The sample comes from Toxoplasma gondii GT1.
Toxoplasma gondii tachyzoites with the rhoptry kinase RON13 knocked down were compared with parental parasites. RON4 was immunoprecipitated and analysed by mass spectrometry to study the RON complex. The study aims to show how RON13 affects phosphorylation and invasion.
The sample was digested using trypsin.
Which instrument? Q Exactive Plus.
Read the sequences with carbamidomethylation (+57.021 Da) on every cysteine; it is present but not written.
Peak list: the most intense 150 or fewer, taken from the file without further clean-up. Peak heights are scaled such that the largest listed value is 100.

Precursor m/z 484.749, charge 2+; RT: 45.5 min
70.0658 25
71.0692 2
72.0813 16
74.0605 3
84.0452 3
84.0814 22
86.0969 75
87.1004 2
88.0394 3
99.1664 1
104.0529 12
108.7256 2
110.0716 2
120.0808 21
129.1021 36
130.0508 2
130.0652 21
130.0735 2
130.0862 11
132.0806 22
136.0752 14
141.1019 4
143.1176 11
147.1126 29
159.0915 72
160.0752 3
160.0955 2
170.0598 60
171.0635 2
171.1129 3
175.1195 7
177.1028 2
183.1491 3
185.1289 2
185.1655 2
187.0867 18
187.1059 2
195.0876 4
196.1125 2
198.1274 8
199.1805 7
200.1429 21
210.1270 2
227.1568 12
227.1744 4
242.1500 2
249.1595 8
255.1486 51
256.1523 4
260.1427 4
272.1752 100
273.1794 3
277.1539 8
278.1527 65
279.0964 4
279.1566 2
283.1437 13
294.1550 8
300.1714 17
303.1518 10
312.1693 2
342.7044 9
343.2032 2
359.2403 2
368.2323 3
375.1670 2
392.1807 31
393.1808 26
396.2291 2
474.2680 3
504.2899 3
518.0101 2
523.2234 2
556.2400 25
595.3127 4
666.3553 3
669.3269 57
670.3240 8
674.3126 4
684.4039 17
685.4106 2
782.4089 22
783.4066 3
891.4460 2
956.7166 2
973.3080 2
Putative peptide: WILYDMK, probability 0.99
Mods: none | Bond coverage: 5 of 6 | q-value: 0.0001 | Species: Toxoplasma gondii | Observed mass: 967.483 Da | Order not shown by the fragments: Y4-D5
Peak labels:
| m/z | ion |
|---|---|
| 84.0814 | imm. K-NH3 |
| 86.0969 | imm. L/I |
| 87.1004 | imm. L/I isotope |
| 88.0394 | imm. D |
| 104.0529 | imm. M |
| 129.1021 | y1-H2O |
| 130.0862 | y1-NH3 |
| 136.0752 | imm. Y |
| 147.1126 | y1 |
| 159.0915 | imm. W |
| 160.0955 | imm. W isotope |
| 199.1805 | internal-IL-CO |
| 227.1744 | internal-IL |
| 249.1595 | internal-LY-CO |
| 260.1427 | y2-H2O |
| 272.1752 | a2 |
| 273.1794 | a2 isotope |
| 277.1539 | internal-LY |
| 278.1527 | y2 |
| 279.0964 | internal-YD |
| 279.1566 | y2 isotope |
| 300.1714 | b2 |
| 375.1670 | y3-H2O |
| 392.1807 | internal-LYD |
| 523.2234 | internal-LYDM |
| 556.2400 | y4 |
| 669.3269 | y5 |
| 670.3240 | y5 isotope |
| 782.4089 | y6 |
| 783.4066 | y6 isotope |